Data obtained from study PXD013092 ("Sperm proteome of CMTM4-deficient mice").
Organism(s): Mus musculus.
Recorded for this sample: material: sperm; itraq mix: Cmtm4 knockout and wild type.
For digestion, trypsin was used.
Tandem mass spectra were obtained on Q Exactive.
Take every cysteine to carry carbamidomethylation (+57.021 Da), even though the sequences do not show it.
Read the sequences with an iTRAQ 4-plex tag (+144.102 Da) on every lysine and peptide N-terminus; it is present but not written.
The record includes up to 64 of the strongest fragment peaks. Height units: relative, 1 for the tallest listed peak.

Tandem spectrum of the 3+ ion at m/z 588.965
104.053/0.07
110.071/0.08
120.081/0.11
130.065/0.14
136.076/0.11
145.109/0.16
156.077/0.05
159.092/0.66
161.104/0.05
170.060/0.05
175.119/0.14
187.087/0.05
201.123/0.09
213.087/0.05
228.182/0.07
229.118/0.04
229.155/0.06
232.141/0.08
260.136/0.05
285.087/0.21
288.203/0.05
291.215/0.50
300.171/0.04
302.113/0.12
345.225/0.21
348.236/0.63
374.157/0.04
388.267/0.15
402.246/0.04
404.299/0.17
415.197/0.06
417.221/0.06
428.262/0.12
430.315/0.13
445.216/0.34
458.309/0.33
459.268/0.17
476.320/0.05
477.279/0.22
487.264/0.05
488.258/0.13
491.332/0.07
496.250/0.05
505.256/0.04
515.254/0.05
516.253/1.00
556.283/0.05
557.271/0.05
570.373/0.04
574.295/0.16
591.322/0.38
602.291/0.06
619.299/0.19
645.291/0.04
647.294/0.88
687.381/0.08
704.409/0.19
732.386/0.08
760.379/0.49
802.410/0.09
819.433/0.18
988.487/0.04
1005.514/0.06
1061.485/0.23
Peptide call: DGQAMLWDLNEGK, 99%
Elemental formula: C71[13C]6H121N19[15N]2O24S; Explained intensity: 72%; Bond coverage: 11 of 12; Protein: Small ribosomal subunit protein RACK1 (Rack1, P68040); Residues: 213-225; Precursor neutral mass: 1763.873 Da; Order taken from the database: G2-Q3
Assignments: 291.215 -> y1, 348.236 -> y2, 477.279 -> y3, 591.322 -> y4, 704.409 -> y5, 819.433 -> y6, 1005.514 -> y7, 260.136 -> b1, 445.216 -> b3, 516.253 -> b4, 647.294 -> b5, 760.379 -> b6, 1061.485 -> b8, 459.268 -> y3-H2O, 574.295 -> y4-NH3, 687.381 -> y5-NH3, 802.410 -> y6-NH3, 988.487 -> y7-NH3, 232.141 -> a1, 417.221 -> a3, 488.258 -> a4, 619.299 -> a5, 732.386 -> a6, 201.123 -> int. DL-CO, 229.118 -> int. DL, 300.171 -> int. LW, 302.113 -> int. WD, 415.197 -> int. LWD, 104.053 -> imm(M), 159.092 -> imm(W), 145.109 -> whole tag